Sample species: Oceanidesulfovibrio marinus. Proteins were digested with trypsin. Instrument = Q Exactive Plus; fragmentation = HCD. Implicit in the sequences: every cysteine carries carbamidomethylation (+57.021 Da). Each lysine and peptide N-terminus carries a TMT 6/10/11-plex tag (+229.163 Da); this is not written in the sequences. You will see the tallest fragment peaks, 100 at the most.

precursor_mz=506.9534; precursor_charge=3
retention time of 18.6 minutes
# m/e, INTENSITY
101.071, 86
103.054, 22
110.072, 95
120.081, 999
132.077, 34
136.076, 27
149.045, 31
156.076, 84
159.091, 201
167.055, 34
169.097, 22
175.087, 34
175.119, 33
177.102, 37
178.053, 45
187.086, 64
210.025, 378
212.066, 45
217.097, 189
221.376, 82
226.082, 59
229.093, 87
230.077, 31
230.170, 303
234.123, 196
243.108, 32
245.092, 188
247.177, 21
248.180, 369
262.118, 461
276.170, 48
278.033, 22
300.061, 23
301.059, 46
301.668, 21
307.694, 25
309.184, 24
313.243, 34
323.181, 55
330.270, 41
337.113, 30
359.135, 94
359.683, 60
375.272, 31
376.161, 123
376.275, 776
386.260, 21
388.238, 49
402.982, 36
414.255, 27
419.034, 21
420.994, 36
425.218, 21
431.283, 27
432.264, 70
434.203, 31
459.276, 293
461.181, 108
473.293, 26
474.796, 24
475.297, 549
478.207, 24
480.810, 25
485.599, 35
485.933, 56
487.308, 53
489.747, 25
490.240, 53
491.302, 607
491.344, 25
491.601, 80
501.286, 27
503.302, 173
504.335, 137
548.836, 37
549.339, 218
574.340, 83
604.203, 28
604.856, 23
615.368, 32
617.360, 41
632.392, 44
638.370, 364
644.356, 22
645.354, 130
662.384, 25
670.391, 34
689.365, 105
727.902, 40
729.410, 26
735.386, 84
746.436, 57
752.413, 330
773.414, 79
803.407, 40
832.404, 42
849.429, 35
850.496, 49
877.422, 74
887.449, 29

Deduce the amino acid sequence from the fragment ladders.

The precursor has m/z 506.9534 and charge 3+, which gives a neutral mass of 1517.838 Da.

y series, reading in from the C-terminus, initial value water plus a proton (19.018):
y1 376.275: +357.257 = K(+229.16)
y2 504.335: +128.060 = Q
y3 632.392: +128.057 = Q
y4 746.436: +114.044 = N
The gap from the last y ion to the whole peptide (MH+) is 772.41, which corresponds to an unresolved gap

b ions: N-terminus first, starting mass one proton (1.007):
b2 388.238: +387.231 = a gap that could be A + S, or G + T, after taking off the terminal +229.16
b3 459.276: +71.038 = A
b4 645.354: +186.078 = W
b5 773.414: +128.060 = Q
b6 887.449: +114.035 = N
Step from the final b ion to the whole peptide (MH+ - H2O): 613.39 = an unresolved gap

Putting the steps together: <gap 387.231>AWQNQQK. This is not a full sequence.

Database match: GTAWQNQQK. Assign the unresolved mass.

The gap of 387.231 is [+229.1629]-GT, calculated 387.232.
Whole peptide: calculated 1517.836 Da, measured 1517.838.

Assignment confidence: almost certain, 99%
Assigned peaks: 376.275 y1; 230.170 tag ion; 459.276 b3; 159.091 imm W; 504.335 y2; 645.354 b4; 101.071 imm Q; 773.414 b5; 746.436 y4; 487.308 y2-NH3; 388.238 b2; 632.392 y3; 617.360 a4; 615.368 y3-NH3; 887.449 b6; 431.283 a3; 729.410 y4-NH3